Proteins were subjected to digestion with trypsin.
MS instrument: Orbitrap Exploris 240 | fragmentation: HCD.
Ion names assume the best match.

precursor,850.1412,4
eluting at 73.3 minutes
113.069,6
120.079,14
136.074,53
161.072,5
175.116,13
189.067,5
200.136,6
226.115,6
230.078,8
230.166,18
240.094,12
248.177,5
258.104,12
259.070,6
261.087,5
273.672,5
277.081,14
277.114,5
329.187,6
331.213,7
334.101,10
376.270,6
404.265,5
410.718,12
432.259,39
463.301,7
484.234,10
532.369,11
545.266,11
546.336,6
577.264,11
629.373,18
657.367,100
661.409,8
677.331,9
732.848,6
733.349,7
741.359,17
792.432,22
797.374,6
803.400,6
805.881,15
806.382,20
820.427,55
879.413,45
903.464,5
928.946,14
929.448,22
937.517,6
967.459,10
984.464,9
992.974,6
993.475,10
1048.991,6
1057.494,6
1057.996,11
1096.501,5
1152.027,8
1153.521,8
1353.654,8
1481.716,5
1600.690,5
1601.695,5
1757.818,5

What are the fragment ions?
657.367 b4
820.427 b5
136.074 Y immonium
879.413 y11++
432.259 b2
929.448 y12++ isotope
792.432 a5
806.382 y10++ isotope
629.373 a4
230.166 cleaved tag
741.359 y9++
805.881 y10++
277.081 internal M[+15.9949]E
928.946 y12++
120.079 F immonium
175.116 y1
258.104 internal EQ
240.094 internal EQ-H2O
532.369 y2
1057.996 y14++ isotope
334.101 internal M[+15.9949]EG
967.459 b6
993.475 y13++ isotope
984.464 y13-NH3++
677.331 y8++
1353.654 y8
1153.521 b8
661.409 y3
733.349 y9-NH3++ isotope
331.213 b1
1048.991 y14-NH3++
992.974 y13++
937.517 y5
259.070 internal M[+15.9949]E-H2O
803.400 b5-NH3
732.848 y9-NH3++
797.374 y10-NH3++
226.115 internal PQ
1057.494 y14++
189.067 internal GM
161.072 internal GM-CO
903.464 b6-CH4SO
1096.501 b7
277.114 internal FE
261.087 internal ME
1481.716 y9
404.265 a2
1757.818 y11

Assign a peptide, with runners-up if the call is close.
[+229.1629]-TTPQYM[+15.9949]EGMEQVFEQC[+57.0215]QQFEEK[+229.1629]R, 99%

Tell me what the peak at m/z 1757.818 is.
Assignment for m/z 1757.818: y11, i.e. the last 11 residues (FEQCQQFEEKR), charge 1+.

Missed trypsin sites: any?
Uncut after K22; total 1.